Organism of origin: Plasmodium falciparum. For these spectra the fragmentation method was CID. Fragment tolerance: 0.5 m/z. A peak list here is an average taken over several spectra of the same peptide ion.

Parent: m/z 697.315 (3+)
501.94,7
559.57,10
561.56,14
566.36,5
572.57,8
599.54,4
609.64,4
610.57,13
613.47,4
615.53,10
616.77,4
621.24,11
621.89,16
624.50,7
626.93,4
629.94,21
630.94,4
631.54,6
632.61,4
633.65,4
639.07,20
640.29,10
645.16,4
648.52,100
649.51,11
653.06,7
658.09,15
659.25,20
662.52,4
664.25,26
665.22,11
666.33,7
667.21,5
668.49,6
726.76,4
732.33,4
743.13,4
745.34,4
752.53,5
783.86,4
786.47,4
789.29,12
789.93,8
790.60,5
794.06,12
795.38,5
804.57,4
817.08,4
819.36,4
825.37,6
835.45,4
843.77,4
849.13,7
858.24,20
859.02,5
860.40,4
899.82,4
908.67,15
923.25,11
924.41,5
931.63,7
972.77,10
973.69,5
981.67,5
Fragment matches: 559.57 is y9^2; 789.29 is y13^2; 572.57 is y14^3; 659.25 is y16^3; 908.67 is b15^2; 972.77 is b16^2; 648.52 is b16^3; 858.24 is b7 or y14^2
Ranked matches:
#1 DLFHDDDDDNENKIEKK | 99%
Elemental formula: C87H132N24O36 | Theoretical neutral mass: 2088.9236 Da | Explained intensity: 33% | Cleavages seen: 6 of 16